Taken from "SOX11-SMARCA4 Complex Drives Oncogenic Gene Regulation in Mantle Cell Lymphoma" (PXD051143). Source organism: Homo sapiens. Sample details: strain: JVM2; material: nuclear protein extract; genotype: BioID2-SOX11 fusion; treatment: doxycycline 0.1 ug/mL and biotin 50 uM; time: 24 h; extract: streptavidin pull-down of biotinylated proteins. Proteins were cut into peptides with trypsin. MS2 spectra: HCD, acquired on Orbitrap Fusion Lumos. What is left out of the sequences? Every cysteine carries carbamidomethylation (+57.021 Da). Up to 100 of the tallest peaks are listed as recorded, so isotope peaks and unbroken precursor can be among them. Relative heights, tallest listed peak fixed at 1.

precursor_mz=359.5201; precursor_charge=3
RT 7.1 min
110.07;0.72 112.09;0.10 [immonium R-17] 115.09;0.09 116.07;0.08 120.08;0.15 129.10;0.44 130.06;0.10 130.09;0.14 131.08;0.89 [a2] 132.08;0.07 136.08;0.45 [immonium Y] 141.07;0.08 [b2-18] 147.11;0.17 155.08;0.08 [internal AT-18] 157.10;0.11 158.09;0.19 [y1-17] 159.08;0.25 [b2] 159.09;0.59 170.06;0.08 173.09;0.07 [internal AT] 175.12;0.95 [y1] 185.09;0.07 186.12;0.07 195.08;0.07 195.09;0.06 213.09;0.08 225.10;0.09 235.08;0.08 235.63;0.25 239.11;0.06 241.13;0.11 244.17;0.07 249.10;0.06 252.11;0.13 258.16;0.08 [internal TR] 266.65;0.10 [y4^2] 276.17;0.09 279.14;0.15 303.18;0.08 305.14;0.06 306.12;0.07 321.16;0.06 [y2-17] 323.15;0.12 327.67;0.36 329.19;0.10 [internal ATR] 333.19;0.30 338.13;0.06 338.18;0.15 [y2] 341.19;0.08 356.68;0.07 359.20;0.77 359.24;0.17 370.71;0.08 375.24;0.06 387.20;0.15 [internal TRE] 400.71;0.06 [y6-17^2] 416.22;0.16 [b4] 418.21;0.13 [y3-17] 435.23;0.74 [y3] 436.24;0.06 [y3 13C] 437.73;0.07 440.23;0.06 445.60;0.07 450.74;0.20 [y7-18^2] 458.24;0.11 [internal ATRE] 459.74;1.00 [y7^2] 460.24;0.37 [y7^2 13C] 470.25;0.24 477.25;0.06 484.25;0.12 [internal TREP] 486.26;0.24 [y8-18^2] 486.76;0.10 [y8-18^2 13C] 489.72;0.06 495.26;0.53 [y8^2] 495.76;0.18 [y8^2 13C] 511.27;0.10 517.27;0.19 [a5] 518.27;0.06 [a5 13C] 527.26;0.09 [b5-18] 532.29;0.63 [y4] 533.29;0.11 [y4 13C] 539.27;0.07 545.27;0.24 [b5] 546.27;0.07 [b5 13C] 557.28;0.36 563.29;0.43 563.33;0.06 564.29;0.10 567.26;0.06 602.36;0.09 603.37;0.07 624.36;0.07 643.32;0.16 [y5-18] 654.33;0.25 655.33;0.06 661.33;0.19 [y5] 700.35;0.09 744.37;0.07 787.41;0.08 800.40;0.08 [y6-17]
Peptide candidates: {"SATREPPYR": "99%"}
PTMs: none; Calculated mass: 1075.5411 Da; Backbone bonds with an ion: 7 of 8; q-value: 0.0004; Protein: Matrin-3 (MATR3, P43243); Precursor neutral mass: 1075.538 Da; Residues whose order the peaks leave open: T3-R4